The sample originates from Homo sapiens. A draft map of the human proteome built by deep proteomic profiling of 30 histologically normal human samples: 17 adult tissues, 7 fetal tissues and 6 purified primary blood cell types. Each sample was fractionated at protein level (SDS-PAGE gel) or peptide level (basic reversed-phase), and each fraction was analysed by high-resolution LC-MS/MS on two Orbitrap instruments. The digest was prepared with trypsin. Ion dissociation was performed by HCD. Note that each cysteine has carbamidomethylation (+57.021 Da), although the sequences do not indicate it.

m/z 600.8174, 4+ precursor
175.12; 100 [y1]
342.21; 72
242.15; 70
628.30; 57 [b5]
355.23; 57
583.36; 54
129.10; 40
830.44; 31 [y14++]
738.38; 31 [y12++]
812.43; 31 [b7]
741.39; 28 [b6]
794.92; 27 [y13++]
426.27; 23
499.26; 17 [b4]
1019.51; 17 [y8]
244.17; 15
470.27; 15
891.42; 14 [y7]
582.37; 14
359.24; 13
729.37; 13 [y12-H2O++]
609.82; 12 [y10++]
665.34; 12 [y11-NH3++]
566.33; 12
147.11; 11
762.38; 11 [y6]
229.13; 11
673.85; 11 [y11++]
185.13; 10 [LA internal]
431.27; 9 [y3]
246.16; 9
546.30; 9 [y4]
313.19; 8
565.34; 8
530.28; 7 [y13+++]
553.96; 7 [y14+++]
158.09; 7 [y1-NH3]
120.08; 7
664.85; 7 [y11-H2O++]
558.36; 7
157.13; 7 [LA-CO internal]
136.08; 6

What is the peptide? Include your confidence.
[Carbamyl]-RVAEELALEQAKKESEDQKR
Reliability: very high
Runners-up: none found

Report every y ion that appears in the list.
y1, y3, y4, y6, y7, y8, y10, y11, y12, y13 and y14.

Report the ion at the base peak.
Ion: y1. m/z: 175.12. Corresponds to the last residue (R), charge 1+.